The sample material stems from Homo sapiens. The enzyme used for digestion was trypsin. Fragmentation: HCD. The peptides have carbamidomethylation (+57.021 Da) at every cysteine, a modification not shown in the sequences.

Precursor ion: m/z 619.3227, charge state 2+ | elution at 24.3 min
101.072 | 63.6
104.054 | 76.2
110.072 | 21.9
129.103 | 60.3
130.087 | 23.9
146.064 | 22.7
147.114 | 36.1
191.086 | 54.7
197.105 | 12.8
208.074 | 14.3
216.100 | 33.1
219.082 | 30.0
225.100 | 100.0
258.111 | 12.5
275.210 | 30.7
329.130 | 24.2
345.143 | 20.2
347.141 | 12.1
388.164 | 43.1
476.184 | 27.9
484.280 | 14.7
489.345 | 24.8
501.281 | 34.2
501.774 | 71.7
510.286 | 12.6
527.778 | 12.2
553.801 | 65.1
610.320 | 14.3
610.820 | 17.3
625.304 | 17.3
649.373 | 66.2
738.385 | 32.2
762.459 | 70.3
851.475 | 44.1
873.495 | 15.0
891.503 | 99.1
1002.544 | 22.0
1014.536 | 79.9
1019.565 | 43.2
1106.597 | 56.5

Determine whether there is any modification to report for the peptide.
Negative.

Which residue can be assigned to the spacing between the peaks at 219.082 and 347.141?
The distance between the peaks is 128.059, which fits the residue mass of glutamine (Q), 128.059.

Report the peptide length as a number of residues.
The peptide is 10 residues long.

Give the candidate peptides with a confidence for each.
MSQEICTLKK (prob. 0.99)

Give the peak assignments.
891.503 = y7, 104.054 = M immonium, 501.774 = y8-17^2, 762.459 = y6, 649.373 = y5, 553.801 = y9^2, 101.072 = Q immonium, 129.103 = y1-18, 1106.597 = y9, 191.086 = a2, 1019.565 = y8, 147.114 = y1, 501.281 = y8-18^2, 216.100 = int(SQ), 275.210 = y2, 219.082 = b2, 476.184 = b4, 489.345 = y4, 329.130 = b3-18, 130.087 = y1-17, 1002.544 = y8-17, 345.143 = int(SQE), 610.820 = precursor-18^2 isotope, 873.495 = y7-18, 610.320 = precursor-18^2, 510.286 = y8^2, 258.111 = int(QE), 347.141 = b3

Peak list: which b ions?
b2, b3 and b4.

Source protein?
Golgin subfamily A member 8T (GOLGA8T, H3BQL2), residues 259 to 268 (not unique: other genes encoding it, 8).